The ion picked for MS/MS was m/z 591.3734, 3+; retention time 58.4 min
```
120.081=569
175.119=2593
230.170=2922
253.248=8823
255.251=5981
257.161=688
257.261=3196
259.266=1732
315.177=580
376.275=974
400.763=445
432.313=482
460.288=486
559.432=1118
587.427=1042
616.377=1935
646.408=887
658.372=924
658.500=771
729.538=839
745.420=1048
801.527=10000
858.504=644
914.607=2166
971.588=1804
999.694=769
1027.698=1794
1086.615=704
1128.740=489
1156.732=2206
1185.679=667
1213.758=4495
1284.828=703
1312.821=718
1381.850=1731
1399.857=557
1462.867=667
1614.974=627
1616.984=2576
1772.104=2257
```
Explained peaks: 175.119 -> y1+, 460.288 -> y4+, 616.377 -> y6+, 745.420 -> y7+, 858.504 -> y8+, 971.588 -> y9+, 1086.615 -> y10+, 1185.679 -> y11+, 587.427 -> b1+, 801.527 -> b3+, 914.607 -> b4+, 1027.698 -> b5+, 1156.732 -> b6+, 1213.758 -> b7+, 1312.821 -> b8+, 1399.857 -> b9+, 257.161 -> y2-NH3+, 1381.850 -> b9-H2O+, 559.432 -> a1+, 658.500 -> a2+, 999.694 -> a5+, 1128.740 -> a6+, 1284.828 -> a8+, 1772.104 -> parent+, 230.170 -> tag ion
Shortlist:
1) [TMT6plex]-K[TMT6plex]VDLLEGVSVVR (99%)
Modified residues: a TMT 6/10/11-plex tag on the N-terminus and a TMT 6/10/11-plex tag on K1
Formula: C74[13C]8H144N18[15N]2O22
Calculated monoisotopic mass: 1771.0973 Da
Precursor mass error: +0.6 ppm
Cleavages seen: 10 of 11
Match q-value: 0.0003
Neutral mass: 1771.098 Da

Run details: Origin (species): Lathyrus oleraceus subsp. oleraceus. Experimental condition: material: seed protein isolate. Digestion was done with trypsin. Mass spectrometer used: Q Exactive.